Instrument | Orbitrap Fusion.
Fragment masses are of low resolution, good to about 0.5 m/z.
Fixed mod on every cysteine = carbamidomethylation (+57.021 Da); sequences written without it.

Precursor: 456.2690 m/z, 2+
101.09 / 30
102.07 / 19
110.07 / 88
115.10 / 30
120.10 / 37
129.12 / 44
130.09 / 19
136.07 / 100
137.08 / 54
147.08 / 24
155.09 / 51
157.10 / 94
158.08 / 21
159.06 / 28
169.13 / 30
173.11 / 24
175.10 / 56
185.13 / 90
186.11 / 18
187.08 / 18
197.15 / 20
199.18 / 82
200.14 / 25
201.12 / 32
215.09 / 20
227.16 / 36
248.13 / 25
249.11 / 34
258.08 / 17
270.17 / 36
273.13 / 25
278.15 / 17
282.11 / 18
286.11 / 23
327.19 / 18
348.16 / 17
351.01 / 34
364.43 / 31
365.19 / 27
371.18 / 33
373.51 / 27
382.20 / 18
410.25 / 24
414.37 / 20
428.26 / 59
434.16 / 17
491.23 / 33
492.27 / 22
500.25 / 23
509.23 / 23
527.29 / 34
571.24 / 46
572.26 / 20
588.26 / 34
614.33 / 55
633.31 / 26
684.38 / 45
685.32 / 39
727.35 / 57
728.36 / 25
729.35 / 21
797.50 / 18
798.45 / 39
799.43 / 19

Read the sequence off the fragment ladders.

The precursor ion (m/z 456.2690, charge 2+) has a neutral mass of 910.523 Da.

y series, C-terminal residue first, counted from water plus a proton (19.018):
y(n) 155.09: +136.07 = an open gap
y(n) 270.17: +115.08 = D
y(n) 371.18: +101.01 = T
y(n) 428.26: +57.08 = G
y(n) 527.29: +99.03 = V
y(n) 614.33: +87.04 = S
y(n) 727.35: +113.02 = L/I
y(n) 798.45: +71.10 = A
Subtract the last y ion from the whole peptide (MH+): 113.08 = L/I

Putting the steps together: LALSVGTD[136.07 Da]. This is not a full sequence. L is written for L/I.

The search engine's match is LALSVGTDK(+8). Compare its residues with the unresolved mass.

- K(+8): calculated 136.109, observed 136.07
The peptide's calculated mass is 910.521 Da.

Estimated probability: 99%
Assignments: 157.10 [a2]; 185.13 [b2]; 428.26 [y4]; 727.35 [y7]; 614.33 [y6]; 155.09 [y1]; 798.45 [y8]; 270.17 [y2]; 527.29 [y5]; 371.18 [y3]; 364.43 [y7 2+]; 728.36 [y7 isotope]; 410.25 [y4-H2O]; 799.43 [y8 isotope]